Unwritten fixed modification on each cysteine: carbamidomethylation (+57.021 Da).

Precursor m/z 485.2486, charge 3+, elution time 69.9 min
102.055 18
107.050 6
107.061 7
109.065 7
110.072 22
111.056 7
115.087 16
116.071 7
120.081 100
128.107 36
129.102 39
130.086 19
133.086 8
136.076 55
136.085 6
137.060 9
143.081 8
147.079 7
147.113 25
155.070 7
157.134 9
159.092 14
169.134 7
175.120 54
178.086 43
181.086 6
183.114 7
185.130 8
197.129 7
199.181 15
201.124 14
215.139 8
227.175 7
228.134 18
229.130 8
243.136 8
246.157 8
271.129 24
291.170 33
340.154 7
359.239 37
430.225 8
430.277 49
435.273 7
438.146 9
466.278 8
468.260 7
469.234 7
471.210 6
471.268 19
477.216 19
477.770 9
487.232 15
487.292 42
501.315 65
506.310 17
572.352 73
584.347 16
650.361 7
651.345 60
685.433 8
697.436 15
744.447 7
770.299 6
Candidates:
* YNCPSFLAAALAR, secure
Monoisotopic mass: 1452.7184 Da; Precursor error: +3.8 ppm; Explained intensity: 38%; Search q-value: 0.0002; Order not shown by the fragments: Y1-C3, P4-F6
Fragment assignments: y1 at 175.120, y2 at 246.157, y3 at 359.239, y4 at 430.277, y5 at 501.315, y6 at 572.352, y7 at 685.433, b3 at 438.146, y2-NH3 at 229.130, imm. F at 120.081, imm. Y at 136.076

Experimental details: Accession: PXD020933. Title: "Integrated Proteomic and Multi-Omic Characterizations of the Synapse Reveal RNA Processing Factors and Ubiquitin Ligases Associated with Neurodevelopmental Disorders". Organisms in this study: Homo sapiens and Mus musculus. Sample conditions: strain: hiPSC-derived induced neurons; material: induced neurons; time: 3 weeks; extract: postsynaptic density fraction. Proteolysis was carried out with trypsin. The measurements used Q Exactive as the mass spectrometer and HCD for fragmentation.